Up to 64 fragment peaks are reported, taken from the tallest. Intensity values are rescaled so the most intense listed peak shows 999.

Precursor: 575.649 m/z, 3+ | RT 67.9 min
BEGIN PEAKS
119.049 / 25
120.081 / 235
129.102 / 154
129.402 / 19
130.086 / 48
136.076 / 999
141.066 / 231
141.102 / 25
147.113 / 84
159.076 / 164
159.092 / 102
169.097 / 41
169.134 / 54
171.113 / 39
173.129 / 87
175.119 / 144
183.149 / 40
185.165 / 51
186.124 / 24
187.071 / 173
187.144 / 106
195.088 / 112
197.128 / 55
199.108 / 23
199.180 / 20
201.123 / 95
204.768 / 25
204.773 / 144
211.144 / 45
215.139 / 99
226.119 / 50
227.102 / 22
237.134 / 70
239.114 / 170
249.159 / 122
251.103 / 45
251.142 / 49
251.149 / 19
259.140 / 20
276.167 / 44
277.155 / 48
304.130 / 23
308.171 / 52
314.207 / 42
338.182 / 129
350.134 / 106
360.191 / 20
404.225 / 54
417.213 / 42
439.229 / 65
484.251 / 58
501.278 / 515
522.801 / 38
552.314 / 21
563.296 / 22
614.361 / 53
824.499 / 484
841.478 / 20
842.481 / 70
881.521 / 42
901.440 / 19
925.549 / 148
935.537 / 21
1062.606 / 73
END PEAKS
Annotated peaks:
136.076 Imm-Y
159.076 a2
171.113 int TP-CO
173.129 int TV-CO
175.119 y1
183.149 int PL-CO
187.071 b2
187.144 int IT-CO
197.128 int IT-H2O
199.108 int TP
201.123 int TV
211.144 int PL
215.139 int IT
226.119 int PQ
237.134 int VH
239.114 int HT
249.159 int YI-CO
251.142 y4(2+)
259.140 y2-NH3
276.167 y2
277.155 int YI
314.207 int ITV
338.182 int TVH
350.134 b3
404.225 y3
439.229 int TVHT
484.251 y4-NH3
501.278 y4
522.801 y9-H2O(2+)
614.361 y5
824.499 y7
901.440 b8
925.549 y8
1062.606 y9
Leading candidate: ADYITVHTPLIPQTR, probability 0.99
Modifications: none
Formula: C78H125N21O23
Theoretical neutral mass: 1723.9257 Da
Observed mass: 1723.925 Da

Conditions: Digest: trypsin. Measurements were performed with Q Exactive as the instrument.